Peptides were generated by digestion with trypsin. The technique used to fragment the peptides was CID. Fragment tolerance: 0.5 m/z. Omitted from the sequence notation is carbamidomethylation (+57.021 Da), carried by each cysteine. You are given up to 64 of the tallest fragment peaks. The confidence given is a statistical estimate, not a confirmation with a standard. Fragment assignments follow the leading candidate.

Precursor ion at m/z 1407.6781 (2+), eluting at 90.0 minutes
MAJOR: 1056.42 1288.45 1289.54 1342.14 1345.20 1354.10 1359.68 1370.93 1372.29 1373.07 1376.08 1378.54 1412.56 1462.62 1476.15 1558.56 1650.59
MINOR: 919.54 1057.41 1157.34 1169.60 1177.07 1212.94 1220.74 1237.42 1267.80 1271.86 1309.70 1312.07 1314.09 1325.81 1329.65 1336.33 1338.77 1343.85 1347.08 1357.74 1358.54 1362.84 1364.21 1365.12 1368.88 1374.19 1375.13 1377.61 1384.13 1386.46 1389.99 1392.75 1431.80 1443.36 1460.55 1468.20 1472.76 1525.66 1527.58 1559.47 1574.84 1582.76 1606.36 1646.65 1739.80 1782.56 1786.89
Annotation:
mz,ion
1056.42,y11
1157.34,y12
1288.45,y13
1359.68,y14
1460.55,y15
1525.66,b13
1739.80,b15-H2O
1057.41,y11 isotope
Assignment: IVEYLQSYDEITAMTGDGVNDAPALK via the M+1 peak (60%)
Precursor neutral mass: 2813.342 Da (M+1 peak)